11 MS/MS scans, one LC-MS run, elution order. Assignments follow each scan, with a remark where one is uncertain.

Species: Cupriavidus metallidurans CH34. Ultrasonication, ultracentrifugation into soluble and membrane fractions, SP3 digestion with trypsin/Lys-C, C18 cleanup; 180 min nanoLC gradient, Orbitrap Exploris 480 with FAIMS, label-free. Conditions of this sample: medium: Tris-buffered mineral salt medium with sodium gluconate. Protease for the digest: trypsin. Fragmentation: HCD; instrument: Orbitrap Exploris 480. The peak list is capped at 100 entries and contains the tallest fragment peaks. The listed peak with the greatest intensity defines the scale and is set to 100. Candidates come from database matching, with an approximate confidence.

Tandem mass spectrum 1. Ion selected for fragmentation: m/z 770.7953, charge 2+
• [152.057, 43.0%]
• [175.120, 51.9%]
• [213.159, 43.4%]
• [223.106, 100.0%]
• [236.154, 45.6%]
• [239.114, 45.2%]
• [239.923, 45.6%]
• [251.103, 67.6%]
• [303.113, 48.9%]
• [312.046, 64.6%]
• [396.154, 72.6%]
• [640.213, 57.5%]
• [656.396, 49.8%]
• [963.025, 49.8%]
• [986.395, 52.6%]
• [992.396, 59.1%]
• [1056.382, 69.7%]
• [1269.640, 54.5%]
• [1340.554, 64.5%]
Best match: YSYASSGTC[+57.0215]GFGHM[+15.9949]
Posterior probability: 0.40
Not ruled out: YSYASSGTC[+57.0215]GFGH[+15.9949]M [0.20]
The fragments leave the site open.
Fragment ions, assuming the first:
ion	m/z
y2	303.113
y10	1056.382
b2	251.103
y2-CH4SO	239.114
b3-H2O	396.154
a2	223.106

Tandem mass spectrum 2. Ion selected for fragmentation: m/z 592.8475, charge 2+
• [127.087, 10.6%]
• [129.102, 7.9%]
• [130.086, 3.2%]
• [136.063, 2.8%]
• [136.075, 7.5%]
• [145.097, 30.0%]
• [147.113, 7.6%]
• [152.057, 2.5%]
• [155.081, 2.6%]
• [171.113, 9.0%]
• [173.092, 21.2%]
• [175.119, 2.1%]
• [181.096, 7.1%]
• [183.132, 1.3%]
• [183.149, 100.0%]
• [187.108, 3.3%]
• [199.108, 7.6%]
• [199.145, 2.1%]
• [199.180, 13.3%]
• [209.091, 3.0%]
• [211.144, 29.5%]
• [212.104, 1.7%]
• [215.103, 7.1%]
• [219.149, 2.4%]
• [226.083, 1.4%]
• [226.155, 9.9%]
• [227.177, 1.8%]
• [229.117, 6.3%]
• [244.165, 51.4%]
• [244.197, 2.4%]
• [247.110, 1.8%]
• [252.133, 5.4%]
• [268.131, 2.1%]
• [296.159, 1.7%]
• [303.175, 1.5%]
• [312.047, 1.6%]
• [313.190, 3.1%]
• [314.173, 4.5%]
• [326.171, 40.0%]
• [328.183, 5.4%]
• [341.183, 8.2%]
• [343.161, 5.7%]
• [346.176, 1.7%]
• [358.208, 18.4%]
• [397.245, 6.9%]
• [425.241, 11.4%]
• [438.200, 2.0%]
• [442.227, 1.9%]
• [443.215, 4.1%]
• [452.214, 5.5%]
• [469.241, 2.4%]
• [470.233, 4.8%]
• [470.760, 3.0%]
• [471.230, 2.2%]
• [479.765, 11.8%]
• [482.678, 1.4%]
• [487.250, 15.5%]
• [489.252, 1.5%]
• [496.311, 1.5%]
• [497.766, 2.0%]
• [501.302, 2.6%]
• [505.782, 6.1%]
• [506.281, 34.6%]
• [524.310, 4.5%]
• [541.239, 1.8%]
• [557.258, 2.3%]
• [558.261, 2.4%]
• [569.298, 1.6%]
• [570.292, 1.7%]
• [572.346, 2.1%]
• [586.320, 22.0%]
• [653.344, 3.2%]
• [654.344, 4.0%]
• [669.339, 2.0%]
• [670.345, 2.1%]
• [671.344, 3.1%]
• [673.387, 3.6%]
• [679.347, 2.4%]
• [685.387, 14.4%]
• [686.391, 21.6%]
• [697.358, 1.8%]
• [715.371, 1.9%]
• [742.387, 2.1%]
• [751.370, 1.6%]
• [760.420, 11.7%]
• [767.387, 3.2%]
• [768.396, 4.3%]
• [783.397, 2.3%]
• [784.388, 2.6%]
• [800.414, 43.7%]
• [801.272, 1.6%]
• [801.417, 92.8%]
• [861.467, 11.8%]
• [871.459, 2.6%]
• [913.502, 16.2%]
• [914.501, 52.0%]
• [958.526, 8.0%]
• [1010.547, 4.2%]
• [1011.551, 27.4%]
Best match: LLPTSTAGSLPK
Posterior probability: 0.90
Matched intensity: 15%
Residues the ladder does not order: G8-L10
Fragment ions:
ion	m/z
y1	147.113
y2	244.165
y5	501.302
y6	572.346
y7	673.387
y8	760.420
y9	861.467
y10	958.526
y10++	479.765
b2	227.177
y1-H2O	129.102
y1-NH3	130.086
y2-H2O	226.155
y10-H2O++	470.760
a2	199.180

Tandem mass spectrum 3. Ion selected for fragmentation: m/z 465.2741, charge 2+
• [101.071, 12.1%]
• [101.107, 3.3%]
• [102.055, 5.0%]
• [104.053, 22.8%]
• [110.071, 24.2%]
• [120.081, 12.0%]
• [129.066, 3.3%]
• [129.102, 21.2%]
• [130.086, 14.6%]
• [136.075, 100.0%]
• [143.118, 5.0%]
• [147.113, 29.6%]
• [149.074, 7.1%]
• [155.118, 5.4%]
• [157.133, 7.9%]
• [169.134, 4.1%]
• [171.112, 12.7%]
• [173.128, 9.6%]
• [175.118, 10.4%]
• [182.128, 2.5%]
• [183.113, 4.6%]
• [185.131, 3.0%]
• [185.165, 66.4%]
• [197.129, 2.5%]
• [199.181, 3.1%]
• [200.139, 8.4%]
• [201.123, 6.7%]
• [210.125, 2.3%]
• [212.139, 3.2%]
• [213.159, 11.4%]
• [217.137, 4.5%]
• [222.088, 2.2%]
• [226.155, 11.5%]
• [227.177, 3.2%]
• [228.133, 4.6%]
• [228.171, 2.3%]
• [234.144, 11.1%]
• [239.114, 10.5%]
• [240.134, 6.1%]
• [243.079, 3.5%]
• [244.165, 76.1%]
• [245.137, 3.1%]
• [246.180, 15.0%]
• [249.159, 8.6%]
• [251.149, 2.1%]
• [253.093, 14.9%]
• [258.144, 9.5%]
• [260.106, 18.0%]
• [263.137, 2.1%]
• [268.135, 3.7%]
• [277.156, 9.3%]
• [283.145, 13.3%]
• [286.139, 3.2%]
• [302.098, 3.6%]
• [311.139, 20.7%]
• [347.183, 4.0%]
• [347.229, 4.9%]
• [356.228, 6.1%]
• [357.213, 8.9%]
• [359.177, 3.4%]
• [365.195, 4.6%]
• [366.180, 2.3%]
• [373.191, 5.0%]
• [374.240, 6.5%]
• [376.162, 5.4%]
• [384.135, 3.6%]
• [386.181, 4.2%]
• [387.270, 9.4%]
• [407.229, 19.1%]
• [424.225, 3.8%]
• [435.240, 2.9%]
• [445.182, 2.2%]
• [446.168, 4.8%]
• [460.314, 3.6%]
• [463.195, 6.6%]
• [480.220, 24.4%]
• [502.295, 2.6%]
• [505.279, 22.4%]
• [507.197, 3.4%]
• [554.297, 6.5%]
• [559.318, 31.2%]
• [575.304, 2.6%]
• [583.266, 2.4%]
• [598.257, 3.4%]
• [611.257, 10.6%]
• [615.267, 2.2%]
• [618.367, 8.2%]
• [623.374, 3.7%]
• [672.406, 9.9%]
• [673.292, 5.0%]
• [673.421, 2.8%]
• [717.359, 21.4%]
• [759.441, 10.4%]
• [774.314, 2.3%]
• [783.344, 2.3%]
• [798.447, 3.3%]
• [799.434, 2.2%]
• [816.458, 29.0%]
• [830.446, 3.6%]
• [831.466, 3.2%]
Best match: LGSLGDIVR
Posterior probability: 0.90
Matched intensity: 14%
Termini: one end was not made by the enzyme
Residues the ladder does not order: I7-V8
Fragment ions:
ion	m/z
y1	175.118
y3	387.270
y4	502.295
y5	559.318
y6	672.406
y7	759.441
y8	816.458
b2	171.112
b3	258.144
y8-H2O	798.447
y8-NH3	799.434
b3-H2O	240.134
a2	143.118

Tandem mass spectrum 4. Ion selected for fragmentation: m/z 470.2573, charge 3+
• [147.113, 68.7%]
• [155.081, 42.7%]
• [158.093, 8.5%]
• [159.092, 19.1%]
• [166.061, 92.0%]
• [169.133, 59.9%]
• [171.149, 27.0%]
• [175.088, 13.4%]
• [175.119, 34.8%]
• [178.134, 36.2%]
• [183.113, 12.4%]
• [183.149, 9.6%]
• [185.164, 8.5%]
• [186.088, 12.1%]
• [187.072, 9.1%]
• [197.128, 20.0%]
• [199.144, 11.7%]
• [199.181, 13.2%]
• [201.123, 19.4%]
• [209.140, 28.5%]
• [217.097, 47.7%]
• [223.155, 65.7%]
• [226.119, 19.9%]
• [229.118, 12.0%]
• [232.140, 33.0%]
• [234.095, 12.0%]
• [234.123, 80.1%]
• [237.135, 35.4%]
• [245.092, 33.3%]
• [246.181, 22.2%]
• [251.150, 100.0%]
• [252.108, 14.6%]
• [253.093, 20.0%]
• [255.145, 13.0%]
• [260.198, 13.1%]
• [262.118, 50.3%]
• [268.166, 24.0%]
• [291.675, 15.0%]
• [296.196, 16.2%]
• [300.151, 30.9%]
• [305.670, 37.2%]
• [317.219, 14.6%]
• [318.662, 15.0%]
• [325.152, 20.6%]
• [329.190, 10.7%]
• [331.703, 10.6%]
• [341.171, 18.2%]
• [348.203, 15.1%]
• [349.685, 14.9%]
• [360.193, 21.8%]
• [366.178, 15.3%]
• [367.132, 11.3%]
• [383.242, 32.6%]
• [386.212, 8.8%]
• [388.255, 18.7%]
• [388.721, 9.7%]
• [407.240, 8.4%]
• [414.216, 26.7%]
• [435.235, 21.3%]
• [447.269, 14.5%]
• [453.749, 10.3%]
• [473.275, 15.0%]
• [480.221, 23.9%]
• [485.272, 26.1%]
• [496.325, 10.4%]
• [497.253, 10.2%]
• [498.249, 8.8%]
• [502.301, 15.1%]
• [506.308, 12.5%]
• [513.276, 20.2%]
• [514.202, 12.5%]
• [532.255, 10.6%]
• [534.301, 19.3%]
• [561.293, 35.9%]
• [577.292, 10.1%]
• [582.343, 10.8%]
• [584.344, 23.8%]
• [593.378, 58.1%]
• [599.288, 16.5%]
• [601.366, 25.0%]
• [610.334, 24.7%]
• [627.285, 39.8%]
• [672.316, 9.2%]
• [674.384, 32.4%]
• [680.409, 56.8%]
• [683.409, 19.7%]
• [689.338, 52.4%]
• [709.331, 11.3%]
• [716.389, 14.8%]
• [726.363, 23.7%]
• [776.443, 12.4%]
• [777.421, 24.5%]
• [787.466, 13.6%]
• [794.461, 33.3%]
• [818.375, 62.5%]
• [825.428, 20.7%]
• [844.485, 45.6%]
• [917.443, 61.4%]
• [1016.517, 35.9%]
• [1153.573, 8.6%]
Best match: IDHNFVVVN[-17.0265]AGLK
Posterior probability: 0.30
Fragment ions:
ion	m/z
y1	147.113
y2	260.198
y3	317.219
y4	388.255
y5	485.272
y6	584.344
y7	683.409
b2	229.118
b3	366.178
b4	480.221
b5	627.285
b6	726.363
b7	825.428
b6-NH3	709.331
b8-H2O++	453.749
a2	201.123

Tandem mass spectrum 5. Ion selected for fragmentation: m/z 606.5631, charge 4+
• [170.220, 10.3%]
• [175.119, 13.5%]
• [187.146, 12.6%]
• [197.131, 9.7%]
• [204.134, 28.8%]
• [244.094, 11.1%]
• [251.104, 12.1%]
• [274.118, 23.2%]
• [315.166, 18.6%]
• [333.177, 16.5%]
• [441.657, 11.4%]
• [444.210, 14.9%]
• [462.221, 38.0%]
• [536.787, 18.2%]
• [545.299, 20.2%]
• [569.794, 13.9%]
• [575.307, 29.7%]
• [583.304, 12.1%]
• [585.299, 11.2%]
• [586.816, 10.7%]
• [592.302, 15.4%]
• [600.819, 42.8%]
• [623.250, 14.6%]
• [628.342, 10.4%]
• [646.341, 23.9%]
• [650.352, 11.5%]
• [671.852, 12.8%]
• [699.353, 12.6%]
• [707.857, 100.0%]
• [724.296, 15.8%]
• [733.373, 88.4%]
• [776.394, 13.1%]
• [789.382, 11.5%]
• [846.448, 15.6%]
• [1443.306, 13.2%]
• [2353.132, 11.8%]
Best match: K[+57.0215]VENSKLTDQVDYLSAIEEGK
Posterior probability: 0.30
Not ruled out: KVENSK[+57.0215]LTDQVDYLSAIEEGK [0.30]; [+57.0215]-KVENSKLTDQVDYLSAIEEGK [0.10]
The fragments leave the site open.
Fragment ions, assuming the first:
ion	m/z
y2	204.134
y3	333.177
y4	462.221
y5	575.307
y6	646.341
y7	733.373
y8	846.448
b9++	536.787
b10++	600.819
b11++	650.352
b12++	707.857
b13++	789.382
y3-H2O	315.166
y4-H2O	444.210
y6-H2O	628.342
b10-NH3++	592.302
b12-NH3++	699.353
internal EN	244.094

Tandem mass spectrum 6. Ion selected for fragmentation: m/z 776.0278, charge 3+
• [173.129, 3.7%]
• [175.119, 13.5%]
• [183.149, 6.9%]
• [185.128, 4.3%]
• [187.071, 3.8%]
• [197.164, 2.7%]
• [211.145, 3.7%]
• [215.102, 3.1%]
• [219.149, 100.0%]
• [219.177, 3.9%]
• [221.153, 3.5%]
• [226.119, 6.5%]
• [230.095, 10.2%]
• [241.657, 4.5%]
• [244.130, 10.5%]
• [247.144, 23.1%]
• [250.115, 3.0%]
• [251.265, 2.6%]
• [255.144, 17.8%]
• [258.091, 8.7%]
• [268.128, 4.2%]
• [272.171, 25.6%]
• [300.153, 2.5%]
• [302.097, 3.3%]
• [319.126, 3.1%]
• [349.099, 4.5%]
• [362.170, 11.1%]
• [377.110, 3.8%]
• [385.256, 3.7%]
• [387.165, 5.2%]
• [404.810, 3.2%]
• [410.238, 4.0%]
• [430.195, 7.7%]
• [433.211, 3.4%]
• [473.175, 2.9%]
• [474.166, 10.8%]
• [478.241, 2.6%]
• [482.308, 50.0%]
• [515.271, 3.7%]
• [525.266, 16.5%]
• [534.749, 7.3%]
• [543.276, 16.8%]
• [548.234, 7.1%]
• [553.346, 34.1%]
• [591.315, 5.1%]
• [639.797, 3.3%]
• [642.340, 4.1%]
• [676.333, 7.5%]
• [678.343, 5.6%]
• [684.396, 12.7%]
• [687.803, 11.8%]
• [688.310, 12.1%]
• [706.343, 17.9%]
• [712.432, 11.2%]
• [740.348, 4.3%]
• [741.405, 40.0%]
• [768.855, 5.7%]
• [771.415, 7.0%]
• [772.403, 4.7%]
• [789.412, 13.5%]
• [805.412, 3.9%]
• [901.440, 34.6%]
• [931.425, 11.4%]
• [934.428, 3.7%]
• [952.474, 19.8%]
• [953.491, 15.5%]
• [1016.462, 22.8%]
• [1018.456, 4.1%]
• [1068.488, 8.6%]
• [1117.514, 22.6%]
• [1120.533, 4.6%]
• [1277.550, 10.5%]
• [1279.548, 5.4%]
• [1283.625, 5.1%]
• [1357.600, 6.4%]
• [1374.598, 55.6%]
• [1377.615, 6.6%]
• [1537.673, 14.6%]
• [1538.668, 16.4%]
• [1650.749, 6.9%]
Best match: FVDADKLYPC[+57.0215]TN[+0.9840]C[+57.0215]GMAPLPR
Posterior probability: 0.99
Matched intensity: 76%
Residues the ladder does not order: F1-V2
Fragment ions:
ion	m/z
y1	175.119
y2	272.171
y3	385.256
y4	482.308
y4++	241.657
y5	553.346
y6	684.396
y7	741.405
y8	901.440
y9	1016.462
y10	1117.514
y11	1277.550
y12	1374.598
y12++	687.803
y13	1537.673
y14	1650.749
b2	247.144
b3	362.170
b4	433.211
b5	548.234
b6	676.333
b7	789.412
b8	952.474
b9++	525.266
y2-NH3	255.144
b7-H2O	771.415
a2	219.149
internal PL-CO	183.149
internal DA	187.071
internal PL	211.145
internal VD	215.102
internal PC[+57.0215]-CO	230.095
internal DK	244.130
internal PC[+57.0215]	258.091
internal DAD	302.097
internal C[+57.0215]GM	349.099
internal C[+57.0215]TN[+0.9840]	377.110
internal DADK	430.195
internal PC[+57.0215]TN[+0.9840]	474.166
y12++ isotope	688.310
y13 isotope	1538.668

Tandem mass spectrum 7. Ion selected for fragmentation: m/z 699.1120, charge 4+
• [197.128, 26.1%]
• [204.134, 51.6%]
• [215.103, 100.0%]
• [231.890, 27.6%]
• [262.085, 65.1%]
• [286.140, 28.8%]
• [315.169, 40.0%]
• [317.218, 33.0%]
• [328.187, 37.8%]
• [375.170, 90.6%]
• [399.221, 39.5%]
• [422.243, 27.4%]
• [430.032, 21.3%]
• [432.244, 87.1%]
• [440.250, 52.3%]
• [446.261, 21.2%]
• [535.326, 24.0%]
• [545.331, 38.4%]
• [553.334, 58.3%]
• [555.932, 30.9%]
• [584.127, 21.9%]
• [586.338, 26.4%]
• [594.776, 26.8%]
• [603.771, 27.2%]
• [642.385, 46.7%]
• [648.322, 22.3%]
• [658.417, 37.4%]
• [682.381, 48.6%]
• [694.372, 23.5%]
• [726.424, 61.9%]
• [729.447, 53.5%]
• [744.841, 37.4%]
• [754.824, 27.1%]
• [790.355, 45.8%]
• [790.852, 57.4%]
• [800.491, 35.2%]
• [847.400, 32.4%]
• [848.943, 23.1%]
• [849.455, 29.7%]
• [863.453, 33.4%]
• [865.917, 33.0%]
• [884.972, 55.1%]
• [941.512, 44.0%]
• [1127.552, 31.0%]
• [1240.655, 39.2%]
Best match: M[+15.9949]NIPVFHDDQHGTAIISTAALLN[+0.9840]GLK
Posterior probability: 0.90
Matched intensity: 35%
Residues the ladder does not order: M1-N2, P4-T13, I15-T18, G24-K26
Fragment ions:
ion	m/z
y3	317.218
y4	432.244
y5	545.331
y6	658.417
y7	729.447
y8	800.491
b2	262.085
b3	375.170
b13++	754.824
b14++	790.355
internal LN[+0.9840]G	286.140
internal LLN[+0.9840]G	399.221
b14++ isotope	790.852

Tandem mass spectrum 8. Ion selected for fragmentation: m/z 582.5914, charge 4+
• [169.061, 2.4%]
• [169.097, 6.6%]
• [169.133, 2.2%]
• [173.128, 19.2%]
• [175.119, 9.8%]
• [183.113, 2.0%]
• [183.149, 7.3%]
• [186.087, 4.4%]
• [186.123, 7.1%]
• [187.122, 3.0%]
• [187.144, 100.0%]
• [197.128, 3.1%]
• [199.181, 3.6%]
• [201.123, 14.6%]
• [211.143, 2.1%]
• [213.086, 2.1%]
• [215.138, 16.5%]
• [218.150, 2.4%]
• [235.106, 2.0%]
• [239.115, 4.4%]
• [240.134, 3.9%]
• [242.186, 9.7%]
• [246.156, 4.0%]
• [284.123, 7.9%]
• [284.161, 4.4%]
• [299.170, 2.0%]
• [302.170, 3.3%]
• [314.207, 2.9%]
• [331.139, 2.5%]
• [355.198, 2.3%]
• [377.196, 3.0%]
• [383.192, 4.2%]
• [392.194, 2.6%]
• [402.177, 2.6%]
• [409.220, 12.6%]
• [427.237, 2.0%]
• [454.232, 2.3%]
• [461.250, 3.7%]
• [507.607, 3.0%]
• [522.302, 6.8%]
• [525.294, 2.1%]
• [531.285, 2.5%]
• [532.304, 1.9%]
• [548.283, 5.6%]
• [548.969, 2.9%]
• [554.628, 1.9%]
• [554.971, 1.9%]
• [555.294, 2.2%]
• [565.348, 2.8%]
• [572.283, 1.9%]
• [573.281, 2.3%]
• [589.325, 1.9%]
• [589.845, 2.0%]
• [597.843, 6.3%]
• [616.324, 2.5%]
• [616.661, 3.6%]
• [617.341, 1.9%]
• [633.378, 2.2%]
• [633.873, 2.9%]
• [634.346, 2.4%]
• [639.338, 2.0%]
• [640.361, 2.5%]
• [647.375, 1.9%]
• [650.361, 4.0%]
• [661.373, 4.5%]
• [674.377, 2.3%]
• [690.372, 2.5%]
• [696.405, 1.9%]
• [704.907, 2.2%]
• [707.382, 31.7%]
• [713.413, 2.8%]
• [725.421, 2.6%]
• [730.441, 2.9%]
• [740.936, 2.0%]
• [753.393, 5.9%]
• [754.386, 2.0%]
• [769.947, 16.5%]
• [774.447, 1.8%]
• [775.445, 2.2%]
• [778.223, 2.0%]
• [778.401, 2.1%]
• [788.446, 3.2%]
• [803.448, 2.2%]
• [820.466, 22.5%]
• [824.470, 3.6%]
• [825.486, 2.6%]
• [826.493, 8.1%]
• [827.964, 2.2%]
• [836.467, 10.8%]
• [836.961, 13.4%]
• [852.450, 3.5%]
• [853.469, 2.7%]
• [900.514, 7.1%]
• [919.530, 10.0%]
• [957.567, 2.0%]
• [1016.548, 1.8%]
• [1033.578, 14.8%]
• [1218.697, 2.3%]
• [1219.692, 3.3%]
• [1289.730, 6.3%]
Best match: TLSIIKPDAVAK[+57.0215]NVIGQIYAR
Posterior probability: 0.90
Matched intensity: 62%
Residues the ladder does not order: T1-L2, P7-V10
Fragment ions:
ion	m/z
y1	175.119
y2	246.156
y3	409.220
y4	522.302
y5	650.361
y6	707.382
y7	820.466
y8	919.530
y9	1033.578
y10	1218.697
y11	1289.730
y15++	836.467
y16++	900.514
b2	215.138
b3	302.170
b13++	704.907
y3-NH3	392.194
y7-NH3	803.448
y9-NH3	1016.548
b2-H2O	197.128
b3-H2O	284.161
a2	187.144
internal LS-CO	173.128
internal LS-H2O	183.113
internal GQ	186.087
internal LS	201.123
internal PD	213.086
internal YA	235.106
internal IK	242.186
internal PDA	284.123
internal IGQ	299.170
internal LSI	314.207
internal PDAV	383.192
internal PDAVA	454.232
y10 isotope	1219.692

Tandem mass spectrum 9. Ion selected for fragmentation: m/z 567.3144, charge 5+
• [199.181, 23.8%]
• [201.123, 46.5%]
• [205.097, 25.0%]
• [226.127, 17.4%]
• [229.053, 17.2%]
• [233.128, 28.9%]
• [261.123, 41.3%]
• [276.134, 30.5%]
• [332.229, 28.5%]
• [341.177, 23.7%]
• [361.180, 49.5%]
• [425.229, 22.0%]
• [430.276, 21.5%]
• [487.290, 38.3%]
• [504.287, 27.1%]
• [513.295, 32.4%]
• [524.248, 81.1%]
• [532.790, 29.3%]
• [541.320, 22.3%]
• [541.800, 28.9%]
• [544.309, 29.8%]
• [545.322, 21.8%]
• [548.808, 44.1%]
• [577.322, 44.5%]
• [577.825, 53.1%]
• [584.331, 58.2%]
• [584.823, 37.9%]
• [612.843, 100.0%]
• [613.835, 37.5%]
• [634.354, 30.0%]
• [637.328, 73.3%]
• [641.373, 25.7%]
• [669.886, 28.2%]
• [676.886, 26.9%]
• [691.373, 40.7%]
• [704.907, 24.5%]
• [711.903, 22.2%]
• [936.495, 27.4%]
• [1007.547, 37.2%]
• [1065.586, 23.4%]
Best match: K[+57.0215]LILSGFHEAALAAFGAAPYIFPDKK
Posterior probability: 0.20
Not ruled out: KLILSGFH[+57.0215]EAALAAFGAAPYIFPDKK [0.05]
The fragments leave the site open.
Fragment ions, assuming the first:
ion	m/z
y4	487.290
y5	634.354
y8	1007.547
y8++	504.287
y17+++	584.331
b9++	541.800
b10++	577.322
b11++	612.843
b13++	704.907
b9-NH3	1065.586
b9-H2O++	532.790
internal AFG	276.134
b10++ isotope	577.825

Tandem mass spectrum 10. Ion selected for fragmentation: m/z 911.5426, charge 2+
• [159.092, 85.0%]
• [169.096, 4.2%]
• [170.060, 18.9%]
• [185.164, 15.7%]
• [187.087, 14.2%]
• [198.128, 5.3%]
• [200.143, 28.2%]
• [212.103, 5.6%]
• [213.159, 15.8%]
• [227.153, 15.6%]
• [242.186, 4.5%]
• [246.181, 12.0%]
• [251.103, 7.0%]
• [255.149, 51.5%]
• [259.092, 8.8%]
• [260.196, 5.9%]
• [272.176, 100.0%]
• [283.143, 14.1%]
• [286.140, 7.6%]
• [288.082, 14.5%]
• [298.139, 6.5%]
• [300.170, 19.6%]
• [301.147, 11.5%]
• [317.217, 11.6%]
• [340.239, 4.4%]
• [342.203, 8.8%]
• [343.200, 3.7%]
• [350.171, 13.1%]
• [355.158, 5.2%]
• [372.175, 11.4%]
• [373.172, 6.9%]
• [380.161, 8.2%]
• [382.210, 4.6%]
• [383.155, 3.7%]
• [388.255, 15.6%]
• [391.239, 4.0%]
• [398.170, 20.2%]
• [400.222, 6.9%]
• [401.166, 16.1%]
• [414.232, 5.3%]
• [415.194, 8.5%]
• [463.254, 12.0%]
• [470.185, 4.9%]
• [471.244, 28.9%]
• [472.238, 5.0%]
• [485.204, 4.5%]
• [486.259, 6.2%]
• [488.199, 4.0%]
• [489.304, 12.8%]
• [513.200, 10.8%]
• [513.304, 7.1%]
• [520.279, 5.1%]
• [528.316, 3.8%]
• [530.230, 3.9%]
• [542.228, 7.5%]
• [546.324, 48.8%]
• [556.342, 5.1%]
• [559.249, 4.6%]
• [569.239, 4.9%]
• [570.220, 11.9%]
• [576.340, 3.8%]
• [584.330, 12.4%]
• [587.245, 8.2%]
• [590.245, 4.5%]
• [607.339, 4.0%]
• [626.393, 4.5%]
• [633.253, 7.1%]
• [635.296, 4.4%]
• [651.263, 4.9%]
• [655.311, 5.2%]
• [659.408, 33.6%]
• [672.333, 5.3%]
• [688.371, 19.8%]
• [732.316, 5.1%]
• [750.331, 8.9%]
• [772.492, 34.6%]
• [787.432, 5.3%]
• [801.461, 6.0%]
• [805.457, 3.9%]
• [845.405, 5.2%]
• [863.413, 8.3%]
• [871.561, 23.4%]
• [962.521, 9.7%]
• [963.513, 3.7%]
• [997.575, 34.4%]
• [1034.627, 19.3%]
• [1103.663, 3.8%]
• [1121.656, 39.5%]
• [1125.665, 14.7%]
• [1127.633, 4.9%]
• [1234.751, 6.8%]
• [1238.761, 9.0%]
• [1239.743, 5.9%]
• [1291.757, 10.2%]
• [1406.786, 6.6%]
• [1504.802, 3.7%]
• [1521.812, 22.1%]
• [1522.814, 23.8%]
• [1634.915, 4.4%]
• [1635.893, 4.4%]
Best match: VIEEIIKPVLPAEMLK
Posterior probability: 0.90
Matched intensity: 15%
Termini: one end was not made by the enzyme
Residues the ladder does not order: V1-I2, P8-V9, P11-A12, L15-K16
Fragment ions:
ion	m/z
y2	260.196
y3	391.239
y4	520.279
y6	688.371
y7	801.461
y9	997.575
y10	1125.665
y11	1238.761
y14++	805.457
b2	213.159
b3	342.203
b4	471.244
b5	584.330
y2-H2O	242.186
a2	185.164

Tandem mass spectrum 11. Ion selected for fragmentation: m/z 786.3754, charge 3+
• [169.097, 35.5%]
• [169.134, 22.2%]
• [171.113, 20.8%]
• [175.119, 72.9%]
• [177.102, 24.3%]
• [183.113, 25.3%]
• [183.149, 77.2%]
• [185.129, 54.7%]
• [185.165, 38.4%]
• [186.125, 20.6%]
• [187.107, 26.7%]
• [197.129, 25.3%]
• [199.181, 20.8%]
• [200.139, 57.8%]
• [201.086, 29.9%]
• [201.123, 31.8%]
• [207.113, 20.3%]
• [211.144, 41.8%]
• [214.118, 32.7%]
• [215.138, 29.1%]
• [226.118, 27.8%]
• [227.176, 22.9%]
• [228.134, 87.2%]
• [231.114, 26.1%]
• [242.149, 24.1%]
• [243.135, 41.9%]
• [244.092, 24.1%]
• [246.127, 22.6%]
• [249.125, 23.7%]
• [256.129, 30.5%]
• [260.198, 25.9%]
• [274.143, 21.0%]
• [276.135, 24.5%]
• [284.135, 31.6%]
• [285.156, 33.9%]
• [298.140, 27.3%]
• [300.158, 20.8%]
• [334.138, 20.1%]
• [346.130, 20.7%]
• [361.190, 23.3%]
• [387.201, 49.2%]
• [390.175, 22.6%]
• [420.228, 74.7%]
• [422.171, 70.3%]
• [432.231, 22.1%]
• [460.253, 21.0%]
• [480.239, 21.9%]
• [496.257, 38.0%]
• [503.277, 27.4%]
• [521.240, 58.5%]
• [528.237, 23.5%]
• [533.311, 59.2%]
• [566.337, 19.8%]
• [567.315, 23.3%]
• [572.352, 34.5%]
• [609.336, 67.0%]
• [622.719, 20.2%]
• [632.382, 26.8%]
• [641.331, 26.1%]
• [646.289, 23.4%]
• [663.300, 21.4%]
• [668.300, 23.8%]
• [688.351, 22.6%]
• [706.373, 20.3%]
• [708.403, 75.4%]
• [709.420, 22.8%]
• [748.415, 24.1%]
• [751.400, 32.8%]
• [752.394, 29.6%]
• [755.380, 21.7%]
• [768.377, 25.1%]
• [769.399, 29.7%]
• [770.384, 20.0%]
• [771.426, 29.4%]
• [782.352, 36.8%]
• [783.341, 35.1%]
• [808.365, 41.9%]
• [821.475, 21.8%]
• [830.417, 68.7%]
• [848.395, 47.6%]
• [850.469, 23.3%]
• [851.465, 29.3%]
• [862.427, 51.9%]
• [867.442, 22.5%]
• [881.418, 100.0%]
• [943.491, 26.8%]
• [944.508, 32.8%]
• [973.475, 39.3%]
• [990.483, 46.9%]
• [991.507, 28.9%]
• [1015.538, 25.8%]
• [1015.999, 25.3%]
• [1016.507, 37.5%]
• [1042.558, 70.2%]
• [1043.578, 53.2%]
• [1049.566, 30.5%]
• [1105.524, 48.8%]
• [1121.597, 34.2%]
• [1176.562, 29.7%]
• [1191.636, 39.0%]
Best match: SSVLEM[+15.9949]IEAGFADQDDVLC[+57.0215]LK selected as M+1
Posterior probability: 0.90
Matched intensity: 15%
Residues the ladder does not order: S1-V3, L4-M6, I7-F11, L20-K21
Fragment ions:
ion	m/z
y2	260.198
y3	420.228
y4	533.311
y5	632.382
y7	862.427
y8	990.483
y9	1105.524
y10	1176.562
b3	274.143
b6	663.300
y8-NH3	973.475
y14-NH3++	782.352
b3-H2O	256.129